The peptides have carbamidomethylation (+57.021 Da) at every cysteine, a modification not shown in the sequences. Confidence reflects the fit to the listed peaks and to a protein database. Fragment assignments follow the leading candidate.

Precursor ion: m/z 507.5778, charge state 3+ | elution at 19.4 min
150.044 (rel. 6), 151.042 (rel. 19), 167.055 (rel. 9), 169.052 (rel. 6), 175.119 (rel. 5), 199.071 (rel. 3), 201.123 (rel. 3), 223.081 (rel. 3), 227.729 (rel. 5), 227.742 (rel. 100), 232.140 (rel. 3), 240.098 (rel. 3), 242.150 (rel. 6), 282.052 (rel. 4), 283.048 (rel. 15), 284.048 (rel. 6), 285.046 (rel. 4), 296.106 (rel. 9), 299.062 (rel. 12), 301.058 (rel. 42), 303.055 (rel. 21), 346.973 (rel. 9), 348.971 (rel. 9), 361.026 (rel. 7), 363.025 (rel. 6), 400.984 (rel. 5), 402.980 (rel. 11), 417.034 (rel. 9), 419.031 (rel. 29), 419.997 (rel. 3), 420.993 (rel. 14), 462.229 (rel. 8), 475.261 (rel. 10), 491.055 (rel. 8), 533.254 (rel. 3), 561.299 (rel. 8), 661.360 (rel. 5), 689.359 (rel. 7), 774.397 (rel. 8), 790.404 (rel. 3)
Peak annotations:
ion	m/z
y1 +R	175.119
y4 +QTA	475.261
y6 +SV	661.360
y7 +E	790.404
a2	201.123
Peptide: EVAEQSSESVQTAR 90%
Cleavages seen: 4 of 13; Neutral mass: 1519.712 Da; Order taken from the database: E1-S7, S9-V10, Q11-A13

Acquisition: Proteolysis was carried out with trypsin. Precursors were fragmented using HCD.